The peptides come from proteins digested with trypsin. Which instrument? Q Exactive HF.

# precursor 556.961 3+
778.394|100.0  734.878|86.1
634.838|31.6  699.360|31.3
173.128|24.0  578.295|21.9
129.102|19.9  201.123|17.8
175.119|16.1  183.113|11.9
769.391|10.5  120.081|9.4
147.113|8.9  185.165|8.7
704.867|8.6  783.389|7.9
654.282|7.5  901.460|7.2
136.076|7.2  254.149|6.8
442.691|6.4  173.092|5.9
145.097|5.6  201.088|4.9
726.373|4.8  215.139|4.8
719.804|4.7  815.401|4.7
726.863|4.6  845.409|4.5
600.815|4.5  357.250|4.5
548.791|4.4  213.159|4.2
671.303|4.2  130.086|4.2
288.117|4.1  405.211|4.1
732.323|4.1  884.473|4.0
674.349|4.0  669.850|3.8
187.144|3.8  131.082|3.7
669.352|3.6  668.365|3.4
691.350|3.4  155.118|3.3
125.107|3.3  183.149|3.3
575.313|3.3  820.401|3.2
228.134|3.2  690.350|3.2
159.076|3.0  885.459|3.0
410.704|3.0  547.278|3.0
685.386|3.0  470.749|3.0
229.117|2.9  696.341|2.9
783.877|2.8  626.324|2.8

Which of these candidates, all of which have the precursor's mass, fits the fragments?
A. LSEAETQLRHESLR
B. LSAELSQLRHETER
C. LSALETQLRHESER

Answer: B, LSAELSQLRHETER.

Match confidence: confident
Labelled peaks:
internal-SA-CO: 131.082
internal-SA: 159.076
internal-AE-CO: 173.092
a(2)+: 173.128
y(1)+: 175.119
b(2)-H2O+: 183.113
internal-AE: 201.088
b(2)+: 201.123
b(3)-H2O+: 254.149
internal-SAE: 288.117
y(3)+: 405.211
y(7)++: 470.749
y(9)++: 578.295
y(10)-NH3++: 626.324
y(10)++: 634.838
y(5)-NH3+: 654.282
b(12)-H2O++: 674.349
y(11)-H2O++: 690.350
y(11)++: 699.360
y(12)++: 734.878
y(13)-H2O++: 769.391
y(13)++: 778.394